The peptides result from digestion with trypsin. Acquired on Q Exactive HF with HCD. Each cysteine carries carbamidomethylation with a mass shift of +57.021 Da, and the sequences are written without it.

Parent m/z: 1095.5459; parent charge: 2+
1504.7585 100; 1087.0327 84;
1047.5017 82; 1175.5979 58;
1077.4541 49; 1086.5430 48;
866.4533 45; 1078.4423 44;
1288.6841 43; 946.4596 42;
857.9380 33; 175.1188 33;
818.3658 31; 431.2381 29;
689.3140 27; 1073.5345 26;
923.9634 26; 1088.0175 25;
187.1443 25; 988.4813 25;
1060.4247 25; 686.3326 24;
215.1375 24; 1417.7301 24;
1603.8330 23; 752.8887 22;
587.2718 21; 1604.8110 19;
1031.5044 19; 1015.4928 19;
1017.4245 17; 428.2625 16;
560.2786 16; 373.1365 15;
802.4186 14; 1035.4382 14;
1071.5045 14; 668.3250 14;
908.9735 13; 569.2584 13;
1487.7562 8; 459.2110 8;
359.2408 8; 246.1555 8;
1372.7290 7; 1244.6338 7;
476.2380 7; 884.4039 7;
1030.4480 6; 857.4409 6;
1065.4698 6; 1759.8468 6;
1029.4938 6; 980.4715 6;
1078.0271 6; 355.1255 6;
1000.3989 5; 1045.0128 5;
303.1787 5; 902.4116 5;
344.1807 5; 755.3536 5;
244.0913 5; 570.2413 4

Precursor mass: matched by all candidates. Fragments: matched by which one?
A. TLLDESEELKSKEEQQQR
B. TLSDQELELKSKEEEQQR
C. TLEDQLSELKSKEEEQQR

Best fit: C
For the b and y ions, the match counts are 7 for A, 14 for B and 21 for C.

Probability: 0.99
Labelled peaks:
- 175.1188: y1
- 303.1787: y2
- 431.2381: y3
- 560.2786: y4
- 689.3140: y5
- 818.3658: y6
- 946.4596: y7
- 1603.8330: y13
- 802.4186: y13²⁺
- 866.4533: y14²⁺
- 923.9634: y15²⁺
- 988.4813: y16²⁺
- 1045.0128: y17²⁺
- 215.1375: b2
- 344.1807: b3
- 459.2110: b4
- 587.2718: b5
- 1029.4938: b9
- 1244.6338: b11
- 1372.7290: b12
- 1759.8468: b15
- 1015.4928: y8-H2O
- 857.4409: y14-H2O²⁺
- 857.9380: y14-NH3²⁺
- 569.2584: b5-H2O
- 570.2413: b5-NH3
- 187.1443: a2
- 1086.5430: precursor-H2O²⁺
- 1087.0327: precursor-NH3²⁺
- 244.0913: int(DQ)
- 355.1255: int(EDQ-H2O)
- 373.1365: int(EDQ)